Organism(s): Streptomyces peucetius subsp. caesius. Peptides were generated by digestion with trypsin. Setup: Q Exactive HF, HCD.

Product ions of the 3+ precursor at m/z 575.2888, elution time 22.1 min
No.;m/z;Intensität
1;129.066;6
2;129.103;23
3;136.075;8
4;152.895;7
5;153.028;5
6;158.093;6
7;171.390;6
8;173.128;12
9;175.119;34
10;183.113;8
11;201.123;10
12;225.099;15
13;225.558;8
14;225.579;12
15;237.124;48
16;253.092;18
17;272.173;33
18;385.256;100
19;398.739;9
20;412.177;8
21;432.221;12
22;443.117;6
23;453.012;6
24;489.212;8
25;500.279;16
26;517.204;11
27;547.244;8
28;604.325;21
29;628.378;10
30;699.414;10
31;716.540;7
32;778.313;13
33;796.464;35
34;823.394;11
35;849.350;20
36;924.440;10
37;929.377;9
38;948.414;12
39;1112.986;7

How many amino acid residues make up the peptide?
15 residues in total.

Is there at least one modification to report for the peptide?
No modification to report.

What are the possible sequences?
TYDHPGEQPAKDPIR, secure

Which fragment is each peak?
136.075 = imm(Y), 158.093 = y1-NH3, 175.119 = y1, 225.099 = int. DH-CO, 237.124 = a2, 253.092 = int. DH, 385.256 = y3, 398.739 = y7^2, 489.212 = a4, 500.279 = y4, 517.204 = b4, 604.325 = y11^2, 628.378 = y5, 699.414 = y6, 796.464 = y7

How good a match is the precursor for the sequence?
+7.0 ppm, based on a calculated m/z of 575.2848.

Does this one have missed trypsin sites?
Missed sites: 1, after K11.

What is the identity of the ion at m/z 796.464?
Identity of m/z 796.464: y7 - the last 7 residues (PAKDPIR), charge 1+.

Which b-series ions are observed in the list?
b4.